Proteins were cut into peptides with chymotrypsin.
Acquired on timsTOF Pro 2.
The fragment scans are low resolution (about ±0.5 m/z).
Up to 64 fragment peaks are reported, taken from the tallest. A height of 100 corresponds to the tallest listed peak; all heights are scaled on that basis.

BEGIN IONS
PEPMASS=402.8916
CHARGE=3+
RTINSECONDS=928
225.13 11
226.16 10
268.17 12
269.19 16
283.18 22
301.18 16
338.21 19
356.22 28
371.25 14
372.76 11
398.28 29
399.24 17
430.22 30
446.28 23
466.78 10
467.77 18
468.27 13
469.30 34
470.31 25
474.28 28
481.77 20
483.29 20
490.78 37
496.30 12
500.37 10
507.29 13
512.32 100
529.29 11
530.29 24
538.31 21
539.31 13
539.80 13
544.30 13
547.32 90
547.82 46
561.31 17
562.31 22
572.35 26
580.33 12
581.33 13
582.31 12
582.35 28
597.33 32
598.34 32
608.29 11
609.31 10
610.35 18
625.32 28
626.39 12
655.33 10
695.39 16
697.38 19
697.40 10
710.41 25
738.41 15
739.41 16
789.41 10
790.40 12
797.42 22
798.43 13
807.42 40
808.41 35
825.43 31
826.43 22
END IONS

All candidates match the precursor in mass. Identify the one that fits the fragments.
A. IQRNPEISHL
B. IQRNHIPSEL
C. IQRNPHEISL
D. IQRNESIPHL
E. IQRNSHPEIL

IQRNPEISHL, choice A. The counts of b and y ions that match are 12 for A, 7 for B, 8 for C, 9 for D and 8 for E.

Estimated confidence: 85%
Could also be: QRNPEISHLL - 15%
Explained peaks under the best match:
* 225.13 = b2-17
* 269.19 = y2
* 338.21 = y3-18
* 356.22 = y3
* 398.28 = b3
* 469.30 = y4
* 483.29 = y8^2
* 512.32 = b4
* 538.31 = b9^2 or y9-18^2
* 547.32 = y9^2
* 598.34 = y5
* 695.39 = y6
* 738.41 = b6